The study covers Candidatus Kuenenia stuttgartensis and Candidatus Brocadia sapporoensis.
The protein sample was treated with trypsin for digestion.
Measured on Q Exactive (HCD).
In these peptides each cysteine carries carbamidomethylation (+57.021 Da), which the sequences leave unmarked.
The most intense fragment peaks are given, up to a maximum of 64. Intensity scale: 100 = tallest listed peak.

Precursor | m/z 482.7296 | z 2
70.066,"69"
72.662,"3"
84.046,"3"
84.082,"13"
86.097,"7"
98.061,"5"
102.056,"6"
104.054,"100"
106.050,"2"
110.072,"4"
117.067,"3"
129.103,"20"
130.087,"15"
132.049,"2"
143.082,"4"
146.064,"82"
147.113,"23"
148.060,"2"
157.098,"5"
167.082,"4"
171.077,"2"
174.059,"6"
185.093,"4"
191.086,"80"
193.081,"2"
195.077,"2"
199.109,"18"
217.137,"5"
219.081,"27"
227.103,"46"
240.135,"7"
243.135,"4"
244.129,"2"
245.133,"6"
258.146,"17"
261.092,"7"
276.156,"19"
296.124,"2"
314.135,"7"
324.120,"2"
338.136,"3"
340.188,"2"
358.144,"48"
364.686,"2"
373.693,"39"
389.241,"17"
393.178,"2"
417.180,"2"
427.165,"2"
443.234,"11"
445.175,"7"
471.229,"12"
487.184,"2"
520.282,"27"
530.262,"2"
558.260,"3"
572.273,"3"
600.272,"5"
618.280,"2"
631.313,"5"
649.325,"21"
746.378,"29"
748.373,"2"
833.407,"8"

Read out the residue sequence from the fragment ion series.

The uncharged mass of the precursor at m/z 482.7296 (2+) is 963.445 Da.

y series, reading in from the C-terminus, initial value water plus a proton (19.018):
y1 147.113: +128.095 = K
y2 276.156: +129.043 = E
y3 389.241: +113.085 = L/I
y4 520.282: +131.041 = M
y5 649.325: +129.043 = E
y6 746.378: +97.053 = P
y7 833.407: +87.029 = S
From: last y ion; to: whole peptide (MH+); difference: 131.04 = M

b series (read from the N-terminus; start 1.007, a proton):
b2 219.081: +218.074 = a gap consistent with A + M(+15.99), or M + S
b4 445.175: +226.094 = a gap consistent with E + P

MSPEMIEK is the matched peptide, and its calculated mass is 963.441 Da. Note that the steps do not separate L from I.

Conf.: secure
Peak labels: 70.066 immonium P; 84.046 immonium E-H2O; 84.082 immonium K-NH3; 86.097 immonium L/I; 102.056 immonium E; 104.054 immonium M; 129.103 y1-H2O; 130.087 y1-NH3; 147.113 y1; 157.098 internal-SP-CO; 167.082 internal-SP-H2O; 185.093 internal-SP; 191.086 a2; 199.109 internal-PE-CO; 217.137 internal-MI-CO; 219.081 b2; 227.103 internal-PE; 243.135 internal-IE; 245.133 internal-MI; 258.146 y2-H2O; 261.092 internal-EM; 276.156 y2; 296.124 internal-SPE-H2O; 314.135 internal-SPE; 358.144 internal-PEM; 364.686 y6-H2O²⁺; 373.693 y6²⁺; 389.241 y3; 417.180 a4; 427.165 b4-H2O; 445.175 b4; 471.229 internal-PEMI; 520.282 y4; 600.272 internal-PEMIE; 631.313 y5-H2O; 649.325 y5; 746.378 y6; 833.407 y7